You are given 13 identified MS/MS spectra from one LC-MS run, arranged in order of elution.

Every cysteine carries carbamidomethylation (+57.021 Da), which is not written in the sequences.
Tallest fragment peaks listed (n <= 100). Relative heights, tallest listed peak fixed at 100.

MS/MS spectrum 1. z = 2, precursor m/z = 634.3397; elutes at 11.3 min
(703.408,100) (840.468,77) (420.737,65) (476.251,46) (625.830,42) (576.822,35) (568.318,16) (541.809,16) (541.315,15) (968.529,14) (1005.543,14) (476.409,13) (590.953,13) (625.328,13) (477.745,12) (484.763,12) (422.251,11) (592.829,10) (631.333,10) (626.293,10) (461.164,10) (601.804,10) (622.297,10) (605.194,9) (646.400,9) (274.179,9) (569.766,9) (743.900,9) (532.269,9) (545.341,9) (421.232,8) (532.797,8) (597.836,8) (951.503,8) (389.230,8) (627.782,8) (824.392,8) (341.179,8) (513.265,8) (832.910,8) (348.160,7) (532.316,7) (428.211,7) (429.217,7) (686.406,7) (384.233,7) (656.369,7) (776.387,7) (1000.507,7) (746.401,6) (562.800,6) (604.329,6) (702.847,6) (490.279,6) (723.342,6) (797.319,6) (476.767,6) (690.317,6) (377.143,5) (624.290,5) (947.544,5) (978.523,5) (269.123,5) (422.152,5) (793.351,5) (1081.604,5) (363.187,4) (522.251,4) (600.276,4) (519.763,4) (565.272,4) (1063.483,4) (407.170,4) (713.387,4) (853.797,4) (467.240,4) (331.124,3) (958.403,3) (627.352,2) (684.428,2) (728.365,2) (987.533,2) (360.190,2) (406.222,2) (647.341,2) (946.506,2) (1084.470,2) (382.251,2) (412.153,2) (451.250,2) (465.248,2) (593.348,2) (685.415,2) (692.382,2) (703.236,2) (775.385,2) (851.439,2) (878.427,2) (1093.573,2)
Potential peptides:
  DAIQHGTKIER [0.99]
Interpreted peaks:
- y7++, 420.737
- b4, 428.211
- y8-NH3++, 476.251
- y8++, 484.763
- y9-NH3++, 532.797
- y9++, 541.315
- y4, 545.341
- b5, 565.272
- y10-NH3++, 568.318
- y10++, 576.822
- b6, 622.297
- precursor-H2O++, 625.328
- precursor-NH3++, 625.830
- y5, 646.400
- y6, 703.408
- b7, 723.342
- y7, 840.468
- b8, 851.439
- b9-H2O, 946.506
- y8-NH3, 951.503
- y8, 968.529
- y9, 1081.604
- b10, 1093.573

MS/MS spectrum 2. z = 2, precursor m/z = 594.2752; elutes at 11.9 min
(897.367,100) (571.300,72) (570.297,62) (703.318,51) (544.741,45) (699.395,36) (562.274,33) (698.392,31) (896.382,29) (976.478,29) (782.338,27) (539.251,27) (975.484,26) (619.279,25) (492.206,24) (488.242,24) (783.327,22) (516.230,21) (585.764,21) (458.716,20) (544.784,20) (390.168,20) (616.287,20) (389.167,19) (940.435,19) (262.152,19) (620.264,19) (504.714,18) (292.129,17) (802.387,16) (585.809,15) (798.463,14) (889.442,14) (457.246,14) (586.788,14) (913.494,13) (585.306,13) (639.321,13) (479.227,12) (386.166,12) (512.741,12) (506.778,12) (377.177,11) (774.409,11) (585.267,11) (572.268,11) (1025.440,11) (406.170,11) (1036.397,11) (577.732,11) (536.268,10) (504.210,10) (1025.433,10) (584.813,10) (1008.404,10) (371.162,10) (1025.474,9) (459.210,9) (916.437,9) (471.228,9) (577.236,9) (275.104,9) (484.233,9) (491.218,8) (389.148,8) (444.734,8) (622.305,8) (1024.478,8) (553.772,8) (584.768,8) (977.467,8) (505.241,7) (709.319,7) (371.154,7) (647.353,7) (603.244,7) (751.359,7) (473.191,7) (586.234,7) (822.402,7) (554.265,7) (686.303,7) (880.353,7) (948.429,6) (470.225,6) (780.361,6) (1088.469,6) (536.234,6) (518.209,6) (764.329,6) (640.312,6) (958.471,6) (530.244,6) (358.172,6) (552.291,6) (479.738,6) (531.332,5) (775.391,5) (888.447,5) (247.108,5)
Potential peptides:
  YKNYQNDSR [0.90]
Interpreted peaks:
- y2, 262.152
- y3, 377.177
- y4, 491.218
- y8++, 512.741
- precursor-H2O++, 585.267
- precursor-NH3++, 585.764
- y5, 619.279
- y6-H2O, 764.329
- y6, 782.338
- y7, 896.382
- y8, 1024.478
- y8 isotope, 1025.474

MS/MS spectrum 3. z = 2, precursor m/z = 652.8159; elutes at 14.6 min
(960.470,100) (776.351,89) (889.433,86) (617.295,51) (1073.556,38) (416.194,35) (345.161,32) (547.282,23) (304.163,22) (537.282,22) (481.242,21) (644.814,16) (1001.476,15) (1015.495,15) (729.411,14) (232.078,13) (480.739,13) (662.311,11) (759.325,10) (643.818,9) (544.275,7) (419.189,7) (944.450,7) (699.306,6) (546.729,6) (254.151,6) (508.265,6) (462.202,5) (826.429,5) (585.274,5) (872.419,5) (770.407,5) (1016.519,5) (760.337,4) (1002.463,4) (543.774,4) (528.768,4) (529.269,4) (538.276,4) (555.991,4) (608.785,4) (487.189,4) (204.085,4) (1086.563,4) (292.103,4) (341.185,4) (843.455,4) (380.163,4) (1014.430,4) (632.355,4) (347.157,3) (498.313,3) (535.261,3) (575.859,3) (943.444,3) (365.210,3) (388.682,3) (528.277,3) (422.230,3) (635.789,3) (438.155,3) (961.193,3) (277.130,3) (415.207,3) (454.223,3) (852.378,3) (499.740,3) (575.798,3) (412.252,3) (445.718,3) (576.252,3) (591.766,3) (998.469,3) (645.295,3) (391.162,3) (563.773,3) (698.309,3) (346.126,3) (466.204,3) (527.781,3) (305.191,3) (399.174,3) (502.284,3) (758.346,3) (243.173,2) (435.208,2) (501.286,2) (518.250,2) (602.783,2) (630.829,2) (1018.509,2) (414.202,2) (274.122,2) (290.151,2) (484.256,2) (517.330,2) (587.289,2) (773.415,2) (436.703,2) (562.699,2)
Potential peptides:
  ACLAINDKDER [0.99]
Interpreted peaks:
- b2, 232.078
- CL internal, 274.122
- y2, 304.163
- b3, 345.161
- y6-NH3++, 380.163
- y6++, 388.682
- LAIN internal, 412.252
- b4, 416.194
- y3, 419.189
- b8-NH3++, 435.208
- y7-NH3++, 436.703
- y8++, 480.739
- y9-H2O++, 528.277
- y9-NH3++, 528.768
- y4-H2O, 529.269
- y9++, 537.282
- y4, 547.282
- y10-NH3++, 608.785
- y10++, 617.295
- precursor-H2O++, 643.818
- y5, 662.311
- b7, 758.346
- y6-NH3, 759.325
- y6, 776.351
- y7-NH3, 872.419
- y7, 889.433
- y8-NH3, 943.444
- y8, 960.470
- b9, 1001.476
- y9, 1073.556

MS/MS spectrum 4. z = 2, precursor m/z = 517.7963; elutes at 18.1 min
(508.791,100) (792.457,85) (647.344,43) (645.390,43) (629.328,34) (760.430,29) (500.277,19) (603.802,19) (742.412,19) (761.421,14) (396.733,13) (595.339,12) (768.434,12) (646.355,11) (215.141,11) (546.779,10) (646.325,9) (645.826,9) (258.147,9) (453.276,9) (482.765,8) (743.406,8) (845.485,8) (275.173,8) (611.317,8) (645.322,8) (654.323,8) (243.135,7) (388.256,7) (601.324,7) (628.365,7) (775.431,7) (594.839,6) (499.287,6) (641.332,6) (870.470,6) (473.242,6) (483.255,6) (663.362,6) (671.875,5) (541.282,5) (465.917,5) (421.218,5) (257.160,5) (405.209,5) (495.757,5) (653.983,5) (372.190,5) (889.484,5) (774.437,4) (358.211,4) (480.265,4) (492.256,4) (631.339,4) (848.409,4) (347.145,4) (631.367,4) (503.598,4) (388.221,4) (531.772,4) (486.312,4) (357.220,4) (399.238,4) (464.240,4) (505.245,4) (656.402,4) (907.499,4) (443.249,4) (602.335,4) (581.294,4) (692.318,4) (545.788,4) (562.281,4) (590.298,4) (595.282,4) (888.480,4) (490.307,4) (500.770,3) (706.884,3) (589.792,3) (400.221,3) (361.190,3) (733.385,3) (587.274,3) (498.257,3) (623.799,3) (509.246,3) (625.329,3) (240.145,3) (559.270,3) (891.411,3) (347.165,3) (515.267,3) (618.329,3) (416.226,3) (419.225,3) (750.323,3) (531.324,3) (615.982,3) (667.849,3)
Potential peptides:
  EIFKEIQK [0.99]
Interpreted peaks:
- a2, 215.141
- b2, 243.135
- y2-H2O, 257.160
- y2-NH3, 258.147
- y2, 275.173
- b3-H2O, 372.190
- y6-NH3++, 388.221
- y3, 388.256
- y6++, 396.733
- y7++, 453.276
- y4-H2O, 499.287
- b4-H2O, 500.277
- precursor-H2O++, 508.791
- y5-NH3, 628.365
- b5-H2O, 629.328
- y5, 645.390
- b5, 647.344
- b6-H2O, 742.412
- b6-NH3, 743.406
- b6, 760.430
- y6-H2O, 774.437
- y6-NH3, 775.431
- y6, 792.457
- b7-H2O, 870.470
- b7, 888.480

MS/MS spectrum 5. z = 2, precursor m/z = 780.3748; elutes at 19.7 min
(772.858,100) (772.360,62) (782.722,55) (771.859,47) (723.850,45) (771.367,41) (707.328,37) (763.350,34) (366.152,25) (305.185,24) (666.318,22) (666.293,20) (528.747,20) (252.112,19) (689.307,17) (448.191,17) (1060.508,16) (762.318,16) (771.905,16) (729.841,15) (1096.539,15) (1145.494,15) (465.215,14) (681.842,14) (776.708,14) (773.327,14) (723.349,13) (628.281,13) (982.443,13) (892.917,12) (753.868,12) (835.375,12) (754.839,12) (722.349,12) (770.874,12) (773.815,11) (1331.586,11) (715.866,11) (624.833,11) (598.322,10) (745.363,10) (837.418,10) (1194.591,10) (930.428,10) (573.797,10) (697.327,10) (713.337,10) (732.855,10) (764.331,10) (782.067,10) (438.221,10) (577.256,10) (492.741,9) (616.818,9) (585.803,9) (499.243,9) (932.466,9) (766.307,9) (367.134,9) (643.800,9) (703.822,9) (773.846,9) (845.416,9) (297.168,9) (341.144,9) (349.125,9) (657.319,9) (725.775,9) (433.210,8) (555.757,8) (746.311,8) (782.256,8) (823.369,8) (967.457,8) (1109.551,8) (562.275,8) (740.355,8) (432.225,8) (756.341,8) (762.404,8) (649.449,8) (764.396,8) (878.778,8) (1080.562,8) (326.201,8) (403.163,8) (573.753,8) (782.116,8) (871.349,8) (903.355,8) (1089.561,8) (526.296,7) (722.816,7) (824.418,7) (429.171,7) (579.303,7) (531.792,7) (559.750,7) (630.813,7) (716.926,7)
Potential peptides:
  NHNVIFENSAEASK [0.99]
Interpreted peaks:
- b2, 252.112
- y3, 305.185
- b3-NH3, 349.125
- b3, 366.152
- b4-NH3, 448.191
- b4, 465.215
- b11++, 628.281
- y7-NH3, 689.307
- b13++, 707.328
- y13++, 723.349
- precursor-H2O++, 771.367
- precursor-NH3++, 771.859
- precursor-NH3++ isotope, 772.360
- precursor-NH3++ 2nd isotope, 772.858
- y8, 835.375
- y9, 982.443
- y11, 1194.591

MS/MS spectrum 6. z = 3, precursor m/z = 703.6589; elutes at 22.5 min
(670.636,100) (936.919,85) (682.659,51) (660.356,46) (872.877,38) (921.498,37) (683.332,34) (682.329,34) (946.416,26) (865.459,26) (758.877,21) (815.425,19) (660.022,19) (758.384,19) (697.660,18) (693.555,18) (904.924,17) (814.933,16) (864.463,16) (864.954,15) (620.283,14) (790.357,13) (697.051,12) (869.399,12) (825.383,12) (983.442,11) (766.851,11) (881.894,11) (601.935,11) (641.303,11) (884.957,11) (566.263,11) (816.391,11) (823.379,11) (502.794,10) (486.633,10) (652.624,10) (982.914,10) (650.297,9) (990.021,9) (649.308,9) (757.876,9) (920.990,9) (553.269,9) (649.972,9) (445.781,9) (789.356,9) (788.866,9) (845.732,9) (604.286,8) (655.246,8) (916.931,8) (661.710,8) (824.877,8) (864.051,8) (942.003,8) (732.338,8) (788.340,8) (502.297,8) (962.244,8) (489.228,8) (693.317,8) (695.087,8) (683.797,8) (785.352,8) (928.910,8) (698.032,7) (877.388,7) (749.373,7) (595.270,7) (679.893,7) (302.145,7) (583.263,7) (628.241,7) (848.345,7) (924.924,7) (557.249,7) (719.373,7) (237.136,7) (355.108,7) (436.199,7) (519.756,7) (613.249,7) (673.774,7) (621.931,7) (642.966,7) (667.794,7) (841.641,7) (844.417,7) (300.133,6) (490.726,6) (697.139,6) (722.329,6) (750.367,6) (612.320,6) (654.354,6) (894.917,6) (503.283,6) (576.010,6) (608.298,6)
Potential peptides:
  VHKDSERDYWM(ox)IADEAK [0.90]
Interpreted peaks:
- b2, 237.136
- b9-NH3++, 557.249
- b10-NH3++, 650.297
- y16+++, 670.636
- precursor-CH4SO+++, 682.329
- precursor-CH4SO+++ isotope, 682.659
- precursor-H2O+++, 697.660
- b12++, 788.866
- y14++, 872.877
- b14++, 881.894
- y15-CH4SO++, 904.924
- y15++, 936.919
- b15++, 946.416

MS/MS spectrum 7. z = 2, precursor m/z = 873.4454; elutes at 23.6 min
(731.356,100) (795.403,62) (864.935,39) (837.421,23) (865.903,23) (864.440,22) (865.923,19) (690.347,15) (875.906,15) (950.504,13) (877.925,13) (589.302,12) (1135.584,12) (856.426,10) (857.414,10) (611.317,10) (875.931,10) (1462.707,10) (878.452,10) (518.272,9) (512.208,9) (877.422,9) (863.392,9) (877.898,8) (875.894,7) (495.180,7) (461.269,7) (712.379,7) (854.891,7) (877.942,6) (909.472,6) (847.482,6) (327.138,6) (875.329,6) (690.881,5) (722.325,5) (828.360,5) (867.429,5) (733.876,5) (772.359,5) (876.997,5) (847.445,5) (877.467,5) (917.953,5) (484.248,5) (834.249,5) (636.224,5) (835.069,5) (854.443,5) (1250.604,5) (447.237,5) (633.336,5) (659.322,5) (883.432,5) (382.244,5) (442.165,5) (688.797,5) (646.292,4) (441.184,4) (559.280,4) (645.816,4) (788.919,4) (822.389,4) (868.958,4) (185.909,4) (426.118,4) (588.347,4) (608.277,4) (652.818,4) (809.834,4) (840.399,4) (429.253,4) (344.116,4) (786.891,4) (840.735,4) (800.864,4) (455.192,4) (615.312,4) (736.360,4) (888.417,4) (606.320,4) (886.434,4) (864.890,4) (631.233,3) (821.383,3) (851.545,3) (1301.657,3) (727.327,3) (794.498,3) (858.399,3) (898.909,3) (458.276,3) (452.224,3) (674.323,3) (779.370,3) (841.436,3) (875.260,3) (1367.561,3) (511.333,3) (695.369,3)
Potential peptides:
  GVKPNDNALFTAAQGSR [0.99]
Interpreted peaks:
- NDN internal, 344.116
- b4, 382.244
- y4, 447.237
- PNDNA internal, 512.208
- y5, 518.272
- y11-H2O++, 559.280
- y6, 589.302
- b6, 611.317
- y13-NH3++, 674.323
- y7, 690.347
- y14++, 731.356
- b15-H2O++, 733.876
- b8-NH3, 779.370
- y15-NH3++, 786.891
- y15++, 795.403
- y8, 837.421
- precursor-H2O++, 864.440
- precursor-NH3++, 864.935
- b9, 909.472
- y9, 950.504
- y11, 1135.584
- y12, 1250.604

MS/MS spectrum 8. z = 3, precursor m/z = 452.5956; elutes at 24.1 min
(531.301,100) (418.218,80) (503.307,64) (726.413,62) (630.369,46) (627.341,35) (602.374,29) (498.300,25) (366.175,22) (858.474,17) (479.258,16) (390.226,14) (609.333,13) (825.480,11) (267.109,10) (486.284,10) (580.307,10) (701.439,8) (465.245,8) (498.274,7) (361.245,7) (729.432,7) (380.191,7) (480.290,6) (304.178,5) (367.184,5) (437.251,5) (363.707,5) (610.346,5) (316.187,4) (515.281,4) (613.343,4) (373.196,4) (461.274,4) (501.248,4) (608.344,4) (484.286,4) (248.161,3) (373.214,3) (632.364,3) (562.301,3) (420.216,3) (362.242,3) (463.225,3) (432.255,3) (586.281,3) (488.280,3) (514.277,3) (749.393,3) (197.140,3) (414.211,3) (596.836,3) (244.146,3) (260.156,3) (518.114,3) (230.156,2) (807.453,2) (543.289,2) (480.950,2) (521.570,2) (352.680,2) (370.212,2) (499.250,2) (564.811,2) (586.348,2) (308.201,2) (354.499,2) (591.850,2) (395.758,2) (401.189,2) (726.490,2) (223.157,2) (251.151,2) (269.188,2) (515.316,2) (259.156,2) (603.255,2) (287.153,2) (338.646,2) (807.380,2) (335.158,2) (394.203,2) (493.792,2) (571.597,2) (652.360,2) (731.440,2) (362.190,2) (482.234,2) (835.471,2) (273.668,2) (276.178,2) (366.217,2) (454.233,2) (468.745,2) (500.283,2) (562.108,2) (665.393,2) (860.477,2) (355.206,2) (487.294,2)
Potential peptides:
  RFNLVVEHITK [0.99]
Interpreted peaks:
- HI-CO internal, 223.157
- y2, 248.161
- HI internal, 251.151
- EH internal, 267.109
- a2, 276.178
- b2-NH3, 287.153
- b2, 304.178
- y3, 361.245
- y6++, 363.707
- VEH internal, 366.175
- EHI internal, 380.191
- a3, 390.226
- b3-NH3, 401.189
- b3, 418.218
- y8-NH3++, 461.274
- VVEH internal, 465.245
- VEHI internal, 479.258
- y4-H2O, 480.290
- b8++, 498.274
- y4, 498.300
- a4, 503.307
- b4-NH3, 514.277
- b4, 531.301
- b10-NH3++, 596.836
- a5, 602.374
- y5-H2O, 609.333
- b5-NH3, 613.343
- y5, 627.341
- b5, 630.369
- a6, 701.439
- y6, 726.413
- b6, 729.432
- y7, 825.480
- b7, 858.474

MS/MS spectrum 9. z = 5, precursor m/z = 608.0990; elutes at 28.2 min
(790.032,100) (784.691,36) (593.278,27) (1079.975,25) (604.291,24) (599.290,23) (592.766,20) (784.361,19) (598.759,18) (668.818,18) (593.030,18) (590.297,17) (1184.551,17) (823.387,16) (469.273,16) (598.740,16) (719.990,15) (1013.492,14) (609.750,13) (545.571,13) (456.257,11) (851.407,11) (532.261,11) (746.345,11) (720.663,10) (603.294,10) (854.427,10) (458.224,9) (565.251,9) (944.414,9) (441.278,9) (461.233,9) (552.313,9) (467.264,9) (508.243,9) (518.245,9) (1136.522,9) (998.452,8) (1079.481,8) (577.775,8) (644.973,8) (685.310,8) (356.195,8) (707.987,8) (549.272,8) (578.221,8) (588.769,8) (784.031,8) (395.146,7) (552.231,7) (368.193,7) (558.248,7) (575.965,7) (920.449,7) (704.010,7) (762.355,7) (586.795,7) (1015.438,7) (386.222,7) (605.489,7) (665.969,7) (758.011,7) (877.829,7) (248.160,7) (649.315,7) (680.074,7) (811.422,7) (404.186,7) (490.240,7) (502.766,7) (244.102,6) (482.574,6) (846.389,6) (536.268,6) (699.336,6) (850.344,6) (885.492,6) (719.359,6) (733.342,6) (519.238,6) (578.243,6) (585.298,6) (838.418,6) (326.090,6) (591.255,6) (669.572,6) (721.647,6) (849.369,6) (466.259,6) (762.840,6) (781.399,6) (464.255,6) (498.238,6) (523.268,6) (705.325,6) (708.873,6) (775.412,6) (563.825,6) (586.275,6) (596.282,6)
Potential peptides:
  IAGNITVPLYDDRPVNHEEGFNEAHTK [0.90]
Interpreted peaks:
- y2, 248.160
- b4, 356.195
- y3-NH3, 368.193
- a5, 441.278
- y4, 456.257
- b5, 469.273
- b6-H2O, 552.313
- y5, 585.298
- y6, 699.336
- y18+++, 719.990
- y20+++, 790.032
- y9-NH3, 1015.438
- y18++, 1079.481
- y20++, 1184.551

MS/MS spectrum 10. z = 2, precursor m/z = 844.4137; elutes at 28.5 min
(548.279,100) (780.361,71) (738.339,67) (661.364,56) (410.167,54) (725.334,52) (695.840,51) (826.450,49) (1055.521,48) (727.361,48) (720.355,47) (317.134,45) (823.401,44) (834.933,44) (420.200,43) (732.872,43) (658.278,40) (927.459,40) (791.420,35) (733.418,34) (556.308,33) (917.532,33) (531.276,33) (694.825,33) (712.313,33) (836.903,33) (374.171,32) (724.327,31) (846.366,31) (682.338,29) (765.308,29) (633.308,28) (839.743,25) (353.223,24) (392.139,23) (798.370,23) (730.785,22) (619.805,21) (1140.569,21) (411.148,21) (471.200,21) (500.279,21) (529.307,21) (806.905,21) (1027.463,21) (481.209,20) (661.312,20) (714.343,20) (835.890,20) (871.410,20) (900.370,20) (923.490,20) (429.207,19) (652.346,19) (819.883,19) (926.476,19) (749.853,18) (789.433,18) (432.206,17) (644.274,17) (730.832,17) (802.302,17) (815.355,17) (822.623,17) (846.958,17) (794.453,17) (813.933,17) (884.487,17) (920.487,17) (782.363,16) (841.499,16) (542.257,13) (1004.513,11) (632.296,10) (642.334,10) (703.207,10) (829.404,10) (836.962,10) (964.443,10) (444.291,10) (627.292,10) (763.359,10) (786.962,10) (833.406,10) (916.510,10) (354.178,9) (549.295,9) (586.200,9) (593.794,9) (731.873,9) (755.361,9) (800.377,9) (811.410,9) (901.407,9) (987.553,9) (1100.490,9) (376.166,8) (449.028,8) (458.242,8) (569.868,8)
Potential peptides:
  KIEMMEHQLPFER [0.99]
Interpreted peaks:
- b3-H2O, 353.223
- y4, 548.279
- y9++, 593.794
- b5, 633.308
- y5, 661.364
- y12++, 780.361
- y6, 789.433
- precursor-NH3++, 835.890
- y7, 926.476
- b8, 1027.463
- y8, 1055.521
- b9, 1140.569

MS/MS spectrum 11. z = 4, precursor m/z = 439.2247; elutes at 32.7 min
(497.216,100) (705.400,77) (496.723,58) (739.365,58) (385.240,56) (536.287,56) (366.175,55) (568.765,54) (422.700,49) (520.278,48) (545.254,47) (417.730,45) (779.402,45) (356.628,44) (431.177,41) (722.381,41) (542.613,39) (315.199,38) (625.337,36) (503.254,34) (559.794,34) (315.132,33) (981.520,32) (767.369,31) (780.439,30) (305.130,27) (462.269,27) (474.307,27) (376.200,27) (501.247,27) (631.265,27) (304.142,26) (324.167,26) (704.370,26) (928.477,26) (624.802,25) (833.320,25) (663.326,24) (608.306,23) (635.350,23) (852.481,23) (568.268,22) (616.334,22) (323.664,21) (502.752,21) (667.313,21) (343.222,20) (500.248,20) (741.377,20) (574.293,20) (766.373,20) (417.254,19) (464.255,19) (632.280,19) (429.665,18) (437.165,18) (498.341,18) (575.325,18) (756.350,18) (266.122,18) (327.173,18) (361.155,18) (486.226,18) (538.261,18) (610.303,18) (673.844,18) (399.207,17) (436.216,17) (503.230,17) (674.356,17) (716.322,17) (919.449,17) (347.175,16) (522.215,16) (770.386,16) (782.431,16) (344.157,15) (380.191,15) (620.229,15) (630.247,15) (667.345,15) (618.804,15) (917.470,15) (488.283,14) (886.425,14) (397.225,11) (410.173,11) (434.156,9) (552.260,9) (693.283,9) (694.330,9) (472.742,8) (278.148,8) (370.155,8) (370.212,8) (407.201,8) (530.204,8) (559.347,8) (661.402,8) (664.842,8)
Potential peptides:
  IYMDIHMKPYFPAK [0.90]
Interpreted peaks:
- y3, 315.199
- y4, 462.269
- y9++, 559.794
- y5-NH3, 608.306
- y10++, 616.334
- y5, 625.337
- y11-H2O++, 664.842
- y11++, 673.844
- y6, 722.381
- y12++, 739.365
- y8, 981.520

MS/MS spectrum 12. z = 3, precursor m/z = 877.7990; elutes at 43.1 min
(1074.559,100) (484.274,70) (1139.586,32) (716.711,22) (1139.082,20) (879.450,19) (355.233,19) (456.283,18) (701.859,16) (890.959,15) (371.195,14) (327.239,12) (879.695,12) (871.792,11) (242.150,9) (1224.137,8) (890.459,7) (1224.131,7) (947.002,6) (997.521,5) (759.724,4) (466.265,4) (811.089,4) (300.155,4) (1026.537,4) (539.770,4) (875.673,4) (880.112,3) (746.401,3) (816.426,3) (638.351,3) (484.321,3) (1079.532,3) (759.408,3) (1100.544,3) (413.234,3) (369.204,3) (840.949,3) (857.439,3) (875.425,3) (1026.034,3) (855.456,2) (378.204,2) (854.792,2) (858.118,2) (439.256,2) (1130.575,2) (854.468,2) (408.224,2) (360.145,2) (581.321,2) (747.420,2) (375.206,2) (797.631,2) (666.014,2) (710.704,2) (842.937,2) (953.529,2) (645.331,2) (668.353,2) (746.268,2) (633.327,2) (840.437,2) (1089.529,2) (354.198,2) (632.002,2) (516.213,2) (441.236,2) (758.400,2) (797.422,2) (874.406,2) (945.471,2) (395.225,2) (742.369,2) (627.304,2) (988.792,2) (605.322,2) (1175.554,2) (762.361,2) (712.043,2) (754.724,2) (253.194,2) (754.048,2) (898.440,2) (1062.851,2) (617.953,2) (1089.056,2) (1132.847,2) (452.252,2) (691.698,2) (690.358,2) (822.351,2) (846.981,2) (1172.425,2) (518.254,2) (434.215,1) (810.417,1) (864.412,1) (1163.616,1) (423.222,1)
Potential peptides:
  ALGLEPGTITYIPNLGKDMVLEMR [0.99]
Interpreted peaks:
- b3, 242.150
- GLE internal, 300.155
- a4, 327.239
- b4, 355.233
- ITY internal, 378.204
- a5, 456.283
- b5-H2O, 466.265
- b5, 484.274
- y9++, 539.770
- b6, 581.321
- PGTITY internal, 633.327
- b7, 638.351
- y12++, 701.859
- y13++, 758.400
- y21+++, 797.422
- y22+++, 816.426
- precursor-H2O+++, 871.792
- y15++, 890.459
- y15++ isotope, 890.959
- y16++, 947.002
- b10, 953.529
- y17++, 997.521
- y18++, 1026.034
- y18++ isotope, 1026.537
- y19++, 1074.559
- y20-NH3++, 1130.575
- y20++, 1139.082
- y20++ isotope, 1139.586
- b22++, 1163.616
- y22++, 1224.137

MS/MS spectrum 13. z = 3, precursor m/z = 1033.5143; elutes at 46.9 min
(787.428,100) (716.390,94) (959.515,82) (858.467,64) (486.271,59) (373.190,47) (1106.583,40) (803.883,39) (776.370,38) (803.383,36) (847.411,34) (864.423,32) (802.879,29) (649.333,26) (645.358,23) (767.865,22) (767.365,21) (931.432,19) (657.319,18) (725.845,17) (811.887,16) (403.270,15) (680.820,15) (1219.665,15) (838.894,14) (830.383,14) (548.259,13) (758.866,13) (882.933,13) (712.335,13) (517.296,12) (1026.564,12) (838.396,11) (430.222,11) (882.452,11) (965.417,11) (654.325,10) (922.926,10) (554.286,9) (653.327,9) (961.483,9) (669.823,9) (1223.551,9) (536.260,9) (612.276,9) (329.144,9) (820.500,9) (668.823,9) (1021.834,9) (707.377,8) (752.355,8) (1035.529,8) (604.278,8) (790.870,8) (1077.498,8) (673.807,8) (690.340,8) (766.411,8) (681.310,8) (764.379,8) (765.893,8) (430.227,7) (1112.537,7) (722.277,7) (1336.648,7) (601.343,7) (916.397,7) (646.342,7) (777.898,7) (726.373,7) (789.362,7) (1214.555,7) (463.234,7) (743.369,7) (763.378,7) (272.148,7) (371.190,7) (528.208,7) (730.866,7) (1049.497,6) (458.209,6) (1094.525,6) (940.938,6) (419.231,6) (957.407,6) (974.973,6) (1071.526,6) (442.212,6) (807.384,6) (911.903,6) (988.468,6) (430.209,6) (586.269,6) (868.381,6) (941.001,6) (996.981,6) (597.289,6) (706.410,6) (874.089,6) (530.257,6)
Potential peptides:
  MIQIYNTTEEINTAAADLFTAAAQDAIAK [0.99]
Interpreted peaks:
- AAAD internal, 329.144
- AADL internal, 371.190
- b3, 373.190
- b4, 486.271
- y5, 517.296
- y6, 645.358
- b5, 649.333
- y7, 716.390
- b6, 763.378
- y16-NH3++, 765.893
- y8, 787.428
- b7-NH3, 847.411
- y9, 858.467
- b7, 864.423
- y10, 959.515
- b9-NH3, 1077.498
- b9, 1094.525
- y11, 1106.583
- y12, 1219.665
- b10, 1223.551
- b11, 1336.648

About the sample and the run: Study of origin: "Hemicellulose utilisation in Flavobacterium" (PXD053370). Taxonomy: Flavobacterium sp. F52. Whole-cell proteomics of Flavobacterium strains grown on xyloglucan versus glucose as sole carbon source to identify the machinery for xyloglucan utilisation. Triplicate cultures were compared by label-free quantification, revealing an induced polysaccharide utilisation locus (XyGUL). Cultures harvested at mid-late growth, lysed by boiling in LDS buffer, single SDS-PAGE gel band excised, reduced/alkylated, trypsin digested; nanoLC-ESI-MS/MS on Orbitrap Fusion, 60 min gradient, 25 cm column; MaxQuant LFQ. The sample: strain: DSM2064 (UW101); material: whole cells; medium: minimal A medium with glucose. Digestion was done with trypsin. Analysis was carried out on Orbitrap Fusion.